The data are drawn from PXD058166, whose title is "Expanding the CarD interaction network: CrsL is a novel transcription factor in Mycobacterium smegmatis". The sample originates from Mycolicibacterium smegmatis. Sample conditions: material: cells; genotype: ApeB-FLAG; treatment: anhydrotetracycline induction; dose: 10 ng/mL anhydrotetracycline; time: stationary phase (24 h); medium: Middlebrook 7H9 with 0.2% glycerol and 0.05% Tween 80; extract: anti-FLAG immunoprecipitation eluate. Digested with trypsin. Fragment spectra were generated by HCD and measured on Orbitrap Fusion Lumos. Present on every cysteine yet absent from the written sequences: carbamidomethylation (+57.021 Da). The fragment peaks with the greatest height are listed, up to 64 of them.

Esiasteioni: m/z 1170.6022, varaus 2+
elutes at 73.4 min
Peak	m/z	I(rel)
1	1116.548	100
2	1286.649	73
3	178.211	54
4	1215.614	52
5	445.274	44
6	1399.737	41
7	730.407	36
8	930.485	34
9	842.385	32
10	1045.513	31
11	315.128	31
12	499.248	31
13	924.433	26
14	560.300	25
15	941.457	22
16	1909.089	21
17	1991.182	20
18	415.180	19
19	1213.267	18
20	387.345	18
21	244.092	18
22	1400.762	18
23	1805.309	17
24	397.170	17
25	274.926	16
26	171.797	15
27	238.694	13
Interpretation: ALNEAVDEVIAVADAEGIDAGAVK, probability 90%
Modifications: none
Elemental formula: C100H166N26O38
Precursor error: +1.8 ppm
Observed mass: 2339.190 Da
Explained peaks:
int(NE): 244.092
int(NEA): 315.128
int(EAVD): 415.180
y5: 445.274
b5: 499.248
y6: 560.300
y8: 730.407
b8: 842.385
b9-NH3: 924.433
y10: 930.485
b9: 941.457
y11: 1045.513
y12: 1116.548
y13: 1215.614
y14: 1286.649
y15: 1399.737